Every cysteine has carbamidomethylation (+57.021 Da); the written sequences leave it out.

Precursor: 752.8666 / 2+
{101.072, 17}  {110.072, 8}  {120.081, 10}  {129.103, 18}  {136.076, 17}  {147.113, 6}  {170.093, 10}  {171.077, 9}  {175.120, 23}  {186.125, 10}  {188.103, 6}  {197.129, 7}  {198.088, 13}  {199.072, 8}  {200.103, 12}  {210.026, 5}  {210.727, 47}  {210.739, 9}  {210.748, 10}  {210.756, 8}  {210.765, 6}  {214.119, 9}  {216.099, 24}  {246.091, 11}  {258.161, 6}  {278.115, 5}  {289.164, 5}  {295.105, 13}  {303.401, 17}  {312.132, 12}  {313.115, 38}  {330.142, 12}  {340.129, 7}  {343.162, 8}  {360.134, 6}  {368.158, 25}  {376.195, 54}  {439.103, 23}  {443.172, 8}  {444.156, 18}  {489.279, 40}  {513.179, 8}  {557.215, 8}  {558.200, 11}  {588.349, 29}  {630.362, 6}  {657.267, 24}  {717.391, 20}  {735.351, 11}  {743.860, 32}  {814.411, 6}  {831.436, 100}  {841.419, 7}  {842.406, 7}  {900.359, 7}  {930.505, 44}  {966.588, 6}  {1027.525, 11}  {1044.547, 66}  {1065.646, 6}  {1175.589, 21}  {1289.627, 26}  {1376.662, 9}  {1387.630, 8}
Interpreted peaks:
175.120: y1 +R
289.164: y2 +N
376.195: y3 +S
489.279: y4 +I
588.349: y5 +V
717.391: y6 +E
831.436: y7 +N
930.505: y8 +V
1044.547: y9 +N
1175.589: y10 +M
1289.627: y11 +N
1376.662: y12 +S
216.099: b2 +QS
330.142: b3 +N
814.411: y7-NH3
1027.525: y9-NH3
198.088: b2-H2O
199.072: b2-NH3
312.132: b3-H2O
313.115: b3-NH3
443.172: b4-H2O
444.156: b4-NH3
557.215: b5-H2O
558.200: b5-NH3
657.267: b6-NH3
900.359: b8-NH3
101.072: a1
188.103: a2
743.860: p-H2O^2+
186.125: internal NV-CO
214.119: internal NV
246.091: internal NM
343.162: internal VNE
360.134: internal NMN
Rank 1: QSNMNVNEVISNR
Confidence: very high, 99%
PTMs: none; Chemical formula: C59H101N21O23S; Calculated monoisotopic mass: 1503.7100 Da; Protein's organism: Drosophila melanogaster; Specificity: one end was not made by the enzyme

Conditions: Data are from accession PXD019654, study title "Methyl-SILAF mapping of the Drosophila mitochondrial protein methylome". The material is from Drosophila melanogaster. Digest: trypsin. Fragmentation was done with HCD.